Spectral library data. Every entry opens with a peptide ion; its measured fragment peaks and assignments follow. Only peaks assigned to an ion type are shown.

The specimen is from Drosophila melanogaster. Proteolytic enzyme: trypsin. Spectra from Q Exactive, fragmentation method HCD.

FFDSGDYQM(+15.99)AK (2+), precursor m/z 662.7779
1. 101.0710; 3 [imm(Q)]
2. 120.0806; 100 [imm(F)]
3. 129.1019; 9 [y(1)-18]
4. 130.0859; 4 [y(1)-17]
5. 136.0753; 9 [imm(Y)]
6. 147.1123; 8 [y(1)]
7. 201.1226; 5 [y(2)-17]
8. 218.1493; 2 [y(2)]
9. 235.1070; 3 [internal FD-28]
10. 263.1017; 4 [internal FD]
11. 267.1482; 38 [a(2)]
12. 292.1276; 2 [internal YQ]
13. 295.1429; 6 [b(2)]
14. 301.1849; 4 [y(3)-64]
15. 365.1840; 6 [y(3)]
16. 410.1706; 3 [b(3)]
17. 493.2419; 2 [y(4)]
18. 592.3067; 5 [y(5)-64]
19. 656.3040; 5 [y(5)]
20. 764.3553; 4 [y(7)-64]
21. 771.3335; 2 [y(6)]
22. 828.3514; 4 [y(7)]
23. 851.3854; 7 [y(8)-64]
24. 915.3831; 6 [y(8)]
25. 966.4131; 13 [y(9)-64]
26. 1030.4094; 8 [y(9)]
Confidence: almost certain, 99%

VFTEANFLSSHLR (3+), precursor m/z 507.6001
1. 102.0552; 5 [imm(E)]
2. 110.0714; 11 [imm(H)]
3. 120.0807; 100 [imm(F)]
4. 173.1277; 4 [internal LS-28]
5. 175.1186; 14 [y(1)]
6. 186.0868; 7 [internal AN]
7. 201.1225; 5 [internal LS]
8. 203.1019; 16 [internal TE-28]
9. 213.0860; 4 [internal TE-18]
10. 219.1486; 37 [a(2)]
11. 221.1281; 5 [internal FT-28]
12. 231.0953; 19 [internal TE]
13. 247.1438; 8 [b(2)]
14. 249.1216; 4 [internal FT]
15. 251.1497; 3 [internal HL]
16. 288.2013; 5 [y(2)]
17. 302.1328; 5 [internal TEA]
18. 312.1275; 3 [internal SSH]
19. 333.1536; 4 [internal ANF]
20. 425.2616; 5 [y(3)]
21. 512.2949; 11 [y(4)]
22. 522.7814; 3 [y(9)^2]
23. 582.2981; 3 [y(5)-17]
24. 599.3246; 46 [y(5)]
25. 712.4090; 28 [y(6)]
26. 859.4759; 13 [y(7)]
27. 973.5207; 11 [y(8)]
28. 1044.5558; 11 [y(9)]
29. 1173.6005; 3 [y(10)]
Confidence: almost certain, 99%

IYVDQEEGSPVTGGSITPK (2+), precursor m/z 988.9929
1. 101.0711; 14 [imm(Q)]
2. 129.1020; 12 [y(1)-18]
3. 136.0753; 45 [imm(Y)]
4. 147.1124; 14 [y(1)]
5. 226.1541; 9 [y(2)-18]
6. 235.1428; 10 [internal YV-28]
7. 244.0922; 22 [internal DQ]
8. 244.1648; 52 [y(2)]
9. 249.1589; 84 [a(2)]
10. 258.1075; 17 [internal QE]
11. 263.1381; 10 [internal YV]
12. 277.1539; 100 [b(2)]
13. 343.1599; 16 [internal VDQ]
14. 345.2122; 33 [y(3)]
15. 373.1337; 16 [internal DQE]
16. 376.2219; 10 [b(3)]
17. 378.1649; 11 [internal YVD]
18. 472.2023; 9 [internal VDQE]
19. 491.2469; 8 [b(4)]
20. 499.2506; 11 [internal PVTGGS]
21. 602.3550; 9 [y(6)]
22. 659.3709; 26 [y(7)]
23. 760.4194; 33 [y(8)]
24. 956.5382; 88 [y(10)]
25. 1043.5714; 18 [y(11)]
26. 1100.5922; 48 [y(12)]
27. 1229.6339; 31 [y(13)]
28. 1358.6780; 21 [y(14)]
29. 1601.7617; 13 [y(16)]
Confidence: almost certain, 99%

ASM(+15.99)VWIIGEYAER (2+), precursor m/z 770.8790
1. 102.0553; 18 [imm(E)]
2. 136.0757; 99 [imm(Y)]
3. 143.1180; 26 [internal IG-28]
4. 159.0916; 28 [imm(W)]
5. 171.1127; 32 [internal IG]
6. 175.1190; 84 [y(1)]
7. 288.1005; 23 [b(3)-18]
8. 306.1114; 65 [b(3)]
9. 405.1776; 24 [b(4)]
10. 538.2637; 23 [y(4)]
11. 591.2528; 16 [b(5)]
12. 724.3253; 80 [y(6)]
13. 837.4090; 100 [y(7)]
14. 950.4932; 74 [y(8)]
15. 1136.5734; 92 [y(9)]
16. 1235.6415; 26 [y(10)]
Confidence: almost certain, 99%

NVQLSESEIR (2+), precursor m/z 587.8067
1. 101.0713; 43 [imm(Q)]
2. 102.0555; 10 [imm(E)]
3. 175.1190; 41 [y(1)]
4. 186.1236; 100 [a(2)]
5. 201.1231; 15 [internal LS]
6. 214.1186; 30 [b(2)]
7. 288.2028; 27 [y(2)]
8. 342.1773; 18 [b(3)]
9. 472.2449; 12 [y(8)-18^2]
10. 504.2787; 22 [y(4)]
11. 633.3198; 11 [y(5)]
12. 720.3511; 54 [y(6)]
13. 833.4377; 41 [y(7)]
14. 943.4791; 10 [y(8)-18]
15. 944.4724; 18 [y(8)-17]
16. 961.4930; 49 [y(8)]
Confidence: almost certain, 99%